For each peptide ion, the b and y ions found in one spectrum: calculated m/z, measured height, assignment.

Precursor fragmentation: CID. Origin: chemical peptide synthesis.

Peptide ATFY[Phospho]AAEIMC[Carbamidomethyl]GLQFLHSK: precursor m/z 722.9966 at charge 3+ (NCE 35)
234.145  0.08 [y2]
242.648  0.04 [y4^2]
371.204  0.12 [y3]
380.211  0.04 [y6^2]
436.753  0.04 [y7^2]
465.264  0.06 [y8^2]
484.288  0.08 [y4]
545.279  0.14 [y9^2]
563.190  0.04 [b4]
610.799  0.18 [y10^2]
631.356  0.16 [y5]
634.227  0.06 [b5]
667.341  0.24 [y11^2]
705.264  0.47 [b6]
731.863  0.06 [y12^2]
759.415  0.08 [y6]
767.381  0.35 [y13^2]
802.900  0.45 [y14^2]
834.307  0.06 [b7]
872.499  0.04 [y7]
924.415  0.78 [y15^2]
929.520  0.26 [y8]
947.391  0.08 [b8]
967.422  0.02 [b16^2]
997.949  1.00 [y16^2]
1010.938  0.08 [b17^2]
1078.432  0.02 [b9]
1089.551  0.10 [y9]
1220.591  0.06 [y10]
1333.676  0.02 [y11]

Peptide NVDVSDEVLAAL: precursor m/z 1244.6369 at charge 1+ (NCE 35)
428.214  0.01 [b4]
630.273  0.02 [b6]
759.316  0.05 [b7]
858.384  0.14 [b8]
971.468  0.17 [b9]
1042.505  0.52 [b10]
1113.542  1.00 [b11]

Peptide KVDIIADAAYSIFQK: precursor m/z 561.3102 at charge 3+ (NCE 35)
275.171  0.05 [y2]
311.682  0.02 [y5^2]
378.219  0.08 [b7^2]
393.213  0.30 [y6^2]
413.737  0.48 [b8^2]
422.240  0.40 [y3]
428.732  0.12 [y7^2]
449.256  0.38 [b9^2]
456.282  0.12 [b4]
464.250  0.08 [y8^2]
521.764  0.15 [y9^2]
530.787  0.25 [b10^2]
535.324  0.35 [y4]
569.366  0.10 [b5]
574.303  0.15 [b11^2]
613.824  0.02 [y11^2]
622.356  0.90 [y5]
630.845  0.10 [b12^2]
640.403  0.08 [b6]
704.380  0.18 [b13^2]
755.430  0.20 [b7]
768.409  0.58 [b14^2]
785.419  1.00 [y6]
826.467  0.32 [b8]
856.456  0.15 [y7]
897.504  0.38 [b9]

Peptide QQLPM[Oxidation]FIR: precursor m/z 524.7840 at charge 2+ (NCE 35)
175.119  0.07 [y1]
257.124  0.05 [b2]
288.203  0.07 [y2]
340.183  0.72 [y5^2]
370.208  0.06 [b3]
396.725  0.17 [y6^2]
435.271  0.10 [y3]
467.261  0.05 [b4]
582.307  0.04 [y4]
679.360  1.00 [y5]
792.444  0.13 [y6]

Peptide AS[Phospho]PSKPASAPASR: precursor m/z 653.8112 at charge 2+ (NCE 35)
423.128  0.01 [b4]
430.241  0.08 [y4]
442.751  0.03 [y9^2]
486.267  0.01 [y10^2]
501.278  0.04 [y5]
534.793  0.91 [y11^2]
551.223  0.09 [b5]
588.310  0.03 [y6]
618.293  0.02 [y12^2]
756.400  1.00 [y8]
877.382  0.03 [b9]
884.495  0.03 [y9]
971.527  0.02 [y10]

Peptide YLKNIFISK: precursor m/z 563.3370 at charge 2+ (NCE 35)
234.145  0.17 [y2]
260.150  0.01 [b4^2]
277.155  0.15 [b2]
347.229  0.14 [y3]
425.263  0.29 [y7^2]
481.805  0.26 [y8^2]
490.284  0.03 [b8^2]
494.297  0.37 [y4]
519.293  0.51 [b4]
607.381  0.67 [y5]
632.377  0.19 [b5]
721.424  0.01 [y6]
779.445  0.13 [b6]
849.519  1.00 [y7]
892.529  0.25 [b7]
962.603  0.05 [y8]
979.561  0.08 [b8]

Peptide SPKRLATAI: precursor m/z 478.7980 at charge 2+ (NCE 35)
185.092  0.06 [b2]
203.139  0.08 [y2]
304.187  0.04 [y3]
313.187  0.06 [b3]
327.208  0.10 [b6^2]
375.224  0.02 [y4]
377.732  0.36 [b7^2]
386.756  0.52 [y7^2]
413.251  1.00 [b8^2]
435.282  0.28 [y8^2]
469.288  0.63 [b4]
582.372  0.07 [b5]
644.409  0.11 [y6]
653.409  0.29 [b6]
754.457  0.06 [b7]
772.504  0.12 [y7]
825.494  0.08 [b8]

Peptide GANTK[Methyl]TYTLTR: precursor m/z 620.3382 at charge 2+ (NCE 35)
175.119  0.03 [y1]
243.109  0.02 [b3]
243.637  0.04 [b5^2]
276.167  0.05 [y2]
327.184  0.02 [y5^2]
344.156  0.07 [b4]
389.251  0.08 [y3]
426.217  0.04 [b8^2]
448.764  0.13 [y7^2]
482.759  0.02 [b9^2]
486.267  0.03 [b5]
490.298  0.24 [y4]
499.287  0.29 [y8^2]
533.282  0.06 [b10^2]
556.309  0.54 [y9^2]
587.315  0.13 [b6]
591.828  0.20 [y10^2]
653.362  0.33 [y5]
750.378  0.09 [b7]
754.409  1.00 [y6]
851.426  0.10 [b8]
896.520  0.29 [y7]
964.510  0.11 [b9]
997.568  0.07 [y8]
1065.557  0.12 [b10]
1111.611  0.04 [y9]

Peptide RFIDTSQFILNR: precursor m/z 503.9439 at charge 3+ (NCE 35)
175.119  0.06 [y1]
201.627  0.02 [y3^2]
258.169  0.09 [y4^2]
289.162  0.25 [y2]
304.177  0.02 [b2]
317.171  0.03 [b5^2]
331.703  0.30 [y5^2]
360.687  0.11 [b6^2]
395.732  0.19 [y6^2]
402.246  1.00 [y3]
417.261  0.06 [b3]
424.717  0.21 [b7^2]
439.248  0.07 [y7^2]
489.772  0.23 [y8^2]
498.251  0.06 [b8^2]
515.330  0.59 [y4]
532.288  0.10 [b4]
547.285  0.04 [y9^2]
554.793  0.62 [b9^2]
603.828  0.03 [y10^2]
611.335  0.24 [b10^2]
633.336  0.20 [b5]
662.398  0.59 [y5]
668.356  0.09 [b11^2]
677.362  0.02 [y11^2]
720.367  0.16 [b6]
790.457  0.06 [y6]
848.426  0.30 [b7]
995.495  0.16 [b8]
1108.579  0.01 [b9]

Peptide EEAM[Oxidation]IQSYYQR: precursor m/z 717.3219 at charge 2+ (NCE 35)
259.092  0.02 [b2]
303.178  0.13 [y2]
330.130  0.03 [b3]
466.241  0.65 [y3]
477.165  0.06 [b4]
552.761  0.10 [y8^2]
588.279  0.40 [y9^2]
590.249  0.16 [b5]
629.304  0.34 [y4]
652.801  0.01 [y10^2]
805.340  0.04 [b7]
844.395  1.00 [y6]
957.479  0.47 [y7]
968.403  0.11 [b8]
1104.514  0.08 [y8]
1131.466  0.05 [b9]
1175.551  0.10 [y9]
1259.525  0.06 [b10]

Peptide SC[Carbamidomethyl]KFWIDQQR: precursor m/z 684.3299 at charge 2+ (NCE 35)
248.070  0.12 [b2]
303.178  0.03 [y2]
376.165  0.11 [b3]
431.236  0.46 [y3]
523.233  0.40 [b4]
546.263  0.40 [y4]
560.799  0.48 [y8^2]
640.814  0.04 [y9^2]
659.347  0.45 [y5]
709.313  0.13 [b5]
822.397  0.17 [b6]
845.426  1.00 [y6]
937.424  0.30 [b7]
992.495  0.82 [y7]
1065.482  0.02 [b8]
1120.590  0.11 [y8]
1193.541  0.03 [b9]

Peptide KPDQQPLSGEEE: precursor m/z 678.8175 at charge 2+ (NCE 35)
226.155  0.03 [b2]
277.103  0.13 [y2]
341.182  0.08 [b3]
404.222  0.02 [b7^2]
406.146  0.02 [y3]
447.738  0.02 [b8^2]
463.167  0.14 [y4]
469.241  0.15 [b4]
476.248  0.02 [b9^2]
540.770  0.06 [b10^2]
550.199  0.54 [y5]
597.299  0.95 [b5]
605.291  1.00 [b11^2]
663.283  0.06 [y6]
694.352  0.03 [b6]
760.336  1.00 [y7]
807.436  0.93 [b7]
888.395  0.09 [y8]
894.468  0.57 [b8]
951.489  0.10 [b9]
1016.453  0.06 [y9]
1080.532  0.56 [b10]
1131.480  0.06 [y10]
1209.575  0.14 [b11]

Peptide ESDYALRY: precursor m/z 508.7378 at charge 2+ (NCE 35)
182.081  0.50 [y1]
217.082  0.02 [b2]
332.109  0.01 [b3]
338.182  0.90 [y2]
343.187  0.02 [y5^2]
400.701  0.08 [y6^2]
418.201  1.00 [b7^2]
444.217  0.01 [y7^2]
451.266  0.73 [y3]
495.172  0.03 [b4]
522.303  0.67 [y4]
566.209  0.04 [b5]
679.293  0.04 [b6]
685.367  0.09 [y5]
800.394  0.09 [y6]
835.394  0.63 [b7]

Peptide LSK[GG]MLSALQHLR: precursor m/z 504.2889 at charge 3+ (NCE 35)
175.119  0.14 [y1]
201.123  0.12 [b2]
213.135  0.15 [y3^2]
277.164  0.06 [y4^2]
288.203  0.18 [y2]
333.706  0.18 [y5^2]
344.197  0.02 [b5^2]
369.224  0.17 [y6^2]
387.713  0.08 [b6^2]
412.741  0.29 [y7^2]
423.231  0.12 [b7^2]
425.262  0.63 [y3]
443.261  0.20 [b3]
469.283  0.29 [y8^2]
479.773  0.25 [b8^2]
534.803  0.69 [y9^2]
543.802  0.06 [b9^2]
553.320  0.71 [y4]
574.302  0.18 [b4]
612.332  0.14 [b10^2]
655.872  0.80 [y10^2]
666.405  0.23 [y5]
668.874  0.08 [b11^2]
687.386  0.08 [b5]
699.388  1.00 [y11^2]
737.442  0.11 [y6]
774.418  0.06 [b6]
824.474  0.12 [y7]
845.455  0.15 [b7]
937.558  0.05 [y8]
958.539  0.03 [b8]
1068.598  0.02 [y9]